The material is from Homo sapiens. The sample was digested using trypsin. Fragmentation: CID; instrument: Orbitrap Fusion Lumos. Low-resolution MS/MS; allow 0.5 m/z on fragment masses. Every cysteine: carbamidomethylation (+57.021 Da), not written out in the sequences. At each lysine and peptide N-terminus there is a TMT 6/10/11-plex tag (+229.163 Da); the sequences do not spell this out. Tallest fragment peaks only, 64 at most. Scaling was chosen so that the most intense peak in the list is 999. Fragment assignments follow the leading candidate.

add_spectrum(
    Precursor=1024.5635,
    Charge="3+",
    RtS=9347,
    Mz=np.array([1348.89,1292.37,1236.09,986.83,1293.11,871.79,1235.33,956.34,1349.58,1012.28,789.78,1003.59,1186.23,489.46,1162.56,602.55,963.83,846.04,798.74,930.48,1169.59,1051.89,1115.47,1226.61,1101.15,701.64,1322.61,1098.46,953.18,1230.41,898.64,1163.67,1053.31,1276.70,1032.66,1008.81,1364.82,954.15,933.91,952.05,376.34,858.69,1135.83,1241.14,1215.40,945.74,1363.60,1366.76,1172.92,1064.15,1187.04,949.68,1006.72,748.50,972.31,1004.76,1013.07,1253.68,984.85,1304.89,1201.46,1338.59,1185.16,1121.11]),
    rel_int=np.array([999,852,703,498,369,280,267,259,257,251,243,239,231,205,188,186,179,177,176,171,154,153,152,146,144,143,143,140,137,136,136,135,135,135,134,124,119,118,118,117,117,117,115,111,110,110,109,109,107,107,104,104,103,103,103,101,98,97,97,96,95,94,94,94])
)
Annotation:
* 376.34 = y(1)
* 489.46 = y(2)
* 602.55 = y(3)
* 701.64 = y(4)
* 945.74 = y(6)
* 1032.66 = y(7)
* 1276.70 = y(9)
* 1363.60 = y(10)
* 930.48 = b(6)
* 1253.68 = b(9)
* 1366.76 = b(10)
* 798.74 = b(12) 2+
* 898.64 = b(14) 2+
* 956.34 = b(15) 2+
* 1064.15 = b(17) 2+
* 1186.23 = b(19) 2+
* 1236.09 = b(20) 2+
* 1292.37 = b(21) 2+
* 1348.89 = b(22) 2+
* 789.78 = y(12) 2+ or b(12)-H2O 2+
Candidate: HTDSLFPILLQTLSDESDEVILK, secure
Modified residues: only the fixed ones; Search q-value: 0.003; Organism: Homo sapiens; Order taken from the database: H1-F6, P7-L9, Q11-T12, D18-E19